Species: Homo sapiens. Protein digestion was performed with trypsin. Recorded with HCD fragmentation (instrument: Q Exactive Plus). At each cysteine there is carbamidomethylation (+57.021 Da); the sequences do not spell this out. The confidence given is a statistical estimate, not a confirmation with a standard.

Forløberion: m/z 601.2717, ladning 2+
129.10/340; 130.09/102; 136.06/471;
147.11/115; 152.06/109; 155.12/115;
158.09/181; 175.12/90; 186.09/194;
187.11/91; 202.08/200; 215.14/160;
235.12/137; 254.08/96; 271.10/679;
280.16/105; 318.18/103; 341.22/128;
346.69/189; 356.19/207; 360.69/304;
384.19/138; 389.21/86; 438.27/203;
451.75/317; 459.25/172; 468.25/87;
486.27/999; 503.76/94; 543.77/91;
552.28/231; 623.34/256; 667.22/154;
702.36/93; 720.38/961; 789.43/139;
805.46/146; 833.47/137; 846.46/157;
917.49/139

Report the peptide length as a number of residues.
Length: 12 residues.

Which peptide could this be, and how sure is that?
SNS[+79.9663]LPHPAGGGK
Chance of being right: 0.99

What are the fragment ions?
129.10 (y1-H2O), 130.09 (y1-NH3), 147.11 (y1), 186.09 (internal-AGG), 187.11 (y2-NH3), 202.08 (b2), 235.12 (internal-PH), 271.10 (b3-H3PO4), 318.18 (y4), 360.69 (y8 2+), 384.19 (b4-H3PO4), 389.21 (y5), 451.75 (y10-H3PO4 2+), 486.27 (y6), 552.28 (parent-H3PO4 2+), 720.38 (y8), 833.47 (y9)

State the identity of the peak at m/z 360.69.
m/z 360.69 is y8 2+: the last 8 residues (PHPAGGGK), charge 2+.

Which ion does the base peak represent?
m/z 486.27 is identified as y6, representing the last 6 residues (PAGGGK), charge 1+.